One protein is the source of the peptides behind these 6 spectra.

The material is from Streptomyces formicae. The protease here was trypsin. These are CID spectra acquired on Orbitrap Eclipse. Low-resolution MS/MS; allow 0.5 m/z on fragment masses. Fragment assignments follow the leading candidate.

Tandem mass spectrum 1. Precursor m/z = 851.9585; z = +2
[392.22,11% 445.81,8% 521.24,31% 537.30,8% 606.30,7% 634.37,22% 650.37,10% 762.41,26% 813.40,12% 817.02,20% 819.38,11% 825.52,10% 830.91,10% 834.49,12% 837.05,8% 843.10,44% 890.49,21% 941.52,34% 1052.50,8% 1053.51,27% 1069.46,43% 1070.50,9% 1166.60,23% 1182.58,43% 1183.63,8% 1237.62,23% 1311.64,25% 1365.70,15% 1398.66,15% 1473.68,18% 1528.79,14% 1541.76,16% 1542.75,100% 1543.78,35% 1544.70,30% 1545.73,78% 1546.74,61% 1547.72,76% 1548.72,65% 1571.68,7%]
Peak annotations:
prec-H2O 2+	843.10
y10	1182.58
y9	1069.46
y8	941.52
b2	521.24
b7	1053.51
b4	762.41
y11	1311.64
b8	1166.60
b9	1237.62
b3	634.37
b6	890.49
b10	1365.70
b11	1528.79
y6	813.40
b1	392.22
b5	819.38
y5	650.37
y9 isotope	1070.50
y4	537.30
b6 2+	445.81
y9-NH3	1052.50
y10 isotope	1183.63
a3	606.30
Likeliest peptide: (+304.21)-SEIQGAYLAQYR (99%)

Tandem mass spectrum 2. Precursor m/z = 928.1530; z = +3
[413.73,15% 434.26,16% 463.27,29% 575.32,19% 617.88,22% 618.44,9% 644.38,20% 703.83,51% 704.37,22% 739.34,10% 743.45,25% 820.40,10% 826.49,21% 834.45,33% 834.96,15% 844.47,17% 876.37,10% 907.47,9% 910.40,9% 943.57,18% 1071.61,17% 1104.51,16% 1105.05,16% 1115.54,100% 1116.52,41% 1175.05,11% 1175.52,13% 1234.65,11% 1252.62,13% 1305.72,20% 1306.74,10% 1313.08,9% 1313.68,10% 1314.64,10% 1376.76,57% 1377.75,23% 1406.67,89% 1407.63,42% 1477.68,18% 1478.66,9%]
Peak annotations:
y10	1115.54
y13	1406.67
b10	1376.76
y13 2+	703.83
y13 isotope	1407.63
y10 isotope	1116.52
b13 2+	834.45
b4	743.45
b10 isotope	1377.75
y11-H2O 2+ or b8 2+	617.88
b5-H2O	826.49
b9	1305.72
b3	644.38
y5	575.32
b6	943.57
y14	1477.68
b7	1071.61
b5	844.47
b18 2+	1105.05
b1	434.26
y22 2+	1175.52
y11	1252.62
b8	1234.65
y14 2+	739.34
y7	876.37
b9 isotope	1306.74
y14 isotope	1478.66
Likeliest peptide: (+304.21)-EPIVTVQYAAPGHPAAWDTELGR (99%)

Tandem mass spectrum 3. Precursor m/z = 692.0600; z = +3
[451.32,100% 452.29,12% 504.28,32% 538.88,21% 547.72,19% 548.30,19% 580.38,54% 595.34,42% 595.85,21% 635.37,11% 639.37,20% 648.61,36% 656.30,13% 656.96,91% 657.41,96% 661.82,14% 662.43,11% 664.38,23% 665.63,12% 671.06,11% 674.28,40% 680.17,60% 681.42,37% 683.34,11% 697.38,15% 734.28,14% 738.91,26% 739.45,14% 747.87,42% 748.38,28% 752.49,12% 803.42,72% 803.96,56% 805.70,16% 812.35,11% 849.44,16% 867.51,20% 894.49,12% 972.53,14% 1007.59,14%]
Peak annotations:
y1	451.32
b13-H2O 2+	803.42
y2	580.38
b12 2+	747.87
b9-H2O 2+	595.34
b7 2+	504.28
b12-H2O 2+	738.91
y3-NH3	664.38
b8-H2O 2+	538.88
y5	867.51
b8 2+	547.72
y5-H2O	849.44
b11 2+	697.38
b10 2+	661.82
b7	1007.59
y4	752.49
y1 isotope	452.29
b6	894.49
b13 2+	812.35
Likeliest peptide: (+304.21)-AVTGFNLSLDATEK(+304.21) (99%)

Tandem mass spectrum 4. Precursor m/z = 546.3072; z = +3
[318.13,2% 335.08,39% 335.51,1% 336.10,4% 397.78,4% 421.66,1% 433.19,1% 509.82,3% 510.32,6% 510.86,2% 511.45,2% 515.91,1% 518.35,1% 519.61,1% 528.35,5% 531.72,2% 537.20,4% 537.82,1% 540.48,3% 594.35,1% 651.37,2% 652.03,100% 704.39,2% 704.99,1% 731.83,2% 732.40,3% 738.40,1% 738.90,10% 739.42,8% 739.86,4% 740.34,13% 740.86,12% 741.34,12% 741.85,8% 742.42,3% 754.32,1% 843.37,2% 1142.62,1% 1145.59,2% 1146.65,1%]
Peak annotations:
b7 2+	652.03
y2	335.08
b4 2+	510.32
b2 2+	397.78
prec-H2O 3+	540.48
b8 2+	732.40
y7	843.37
Likeliest peptide: (+304.21)-GK(+304.21)PQPADC(+57.02)R (99%)

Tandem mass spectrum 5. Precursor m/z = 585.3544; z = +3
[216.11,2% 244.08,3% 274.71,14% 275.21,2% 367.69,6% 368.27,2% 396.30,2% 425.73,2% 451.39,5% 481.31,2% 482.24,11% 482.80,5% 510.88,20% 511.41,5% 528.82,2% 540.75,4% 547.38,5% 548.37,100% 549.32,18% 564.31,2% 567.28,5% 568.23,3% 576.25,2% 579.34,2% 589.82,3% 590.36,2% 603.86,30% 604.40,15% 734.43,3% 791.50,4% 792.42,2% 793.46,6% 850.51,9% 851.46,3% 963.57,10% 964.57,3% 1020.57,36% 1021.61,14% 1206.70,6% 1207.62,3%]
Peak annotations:
y2	548.37
b7	1020.57
b8 2+	603.86
b7 2+	510.88
y2 isotope	549.32
y2 2+	274.71
b7 isotope	1021.61
b6 2+	482.24
b6	963.57
b5	850.51
b8	1206.70
y3 2+	367.69
b4	793.46
b2	547.38
y1	451.39
y4	791.50
b6 isotope	964.57
b5 isotope	851.46
y3	734.43
b5 2+	425.73
y4 isotope	792.42
Likeliest peptide: (+304.21)-LEFVGIGWPK(+304.21) (99%)

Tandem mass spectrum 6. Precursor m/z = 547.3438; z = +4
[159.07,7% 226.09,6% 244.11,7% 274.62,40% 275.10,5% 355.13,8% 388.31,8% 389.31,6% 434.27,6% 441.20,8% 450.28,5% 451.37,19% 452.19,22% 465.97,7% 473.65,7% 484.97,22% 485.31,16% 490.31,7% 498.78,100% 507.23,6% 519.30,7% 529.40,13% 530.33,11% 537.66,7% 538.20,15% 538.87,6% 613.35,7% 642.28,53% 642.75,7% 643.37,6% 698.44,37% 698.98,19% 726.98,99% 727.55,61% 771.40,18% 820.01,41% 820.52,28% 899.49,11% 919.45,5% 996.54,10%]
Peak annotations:
b8 2+	726.98
b6 2+	642.28
b9 2+	820.01
y2 2+	274.62
b7 2+	698.44
y1	451.37
b5 2+	613.35
b3 2+	490.31
immonium W	159.07
y1 2+	226.09
y1-NH3	434.27
Likeliest peptide: (+304.21)-K(+304.21)LEFVGIGWPK(+304.21) (99%)

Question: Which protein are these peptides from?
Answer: Amino acid ABC transporter substrate-binding protein (KY5_4971, A0A291QE60).

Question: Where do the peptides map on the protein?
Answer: SEIQGAYLAQYR (114-125), AVTGFNLSLDATEK (169-182), EPIVTVQYAAPGHPAAWDTELGR (367-389), KLEFVGIGWPK (507-517), LEFVGIGWPK (508-517), GKPQPADCR (518-526).

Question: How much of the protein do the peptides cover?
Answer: 69 of 532 residues covered (13%).